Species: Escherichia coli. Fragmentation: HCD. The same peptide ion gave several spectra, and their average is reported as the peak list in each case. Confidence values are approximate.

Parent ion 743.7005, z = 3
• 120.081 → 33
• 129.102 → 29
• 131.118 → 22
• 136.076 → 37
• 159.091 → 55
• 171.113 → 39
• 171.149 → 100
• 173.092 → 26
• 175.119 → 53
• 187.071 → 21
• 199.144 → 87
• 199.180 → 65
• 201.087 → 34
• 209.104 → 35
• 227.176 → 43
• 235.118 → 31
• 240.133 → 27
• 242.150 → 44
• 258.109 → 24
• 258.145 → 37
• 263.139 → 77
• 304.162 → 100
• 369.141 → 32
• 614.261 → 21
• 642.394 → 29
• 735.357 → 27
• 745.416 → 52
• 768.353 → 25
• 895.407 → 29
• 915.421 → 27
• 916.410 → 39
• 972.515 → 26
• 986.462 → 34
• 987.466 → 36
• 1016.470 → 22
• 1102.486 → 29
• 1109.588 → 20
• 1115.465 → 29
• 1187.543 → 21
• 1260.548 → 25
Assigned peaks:
immonium F 120.081
a2 171.149
b2 199.144
int AAD 258.109
y2 263.139
y17++ 895.407
y11 1187.543
Top candidate: VVLQAAADHHLEIC[Carbamidomethyl]GGGTHPF (confidence 90%)
PTMs: carbamidomethylation on C14
Calculated mass: 2228.0797 Da
Explained intensity: 24%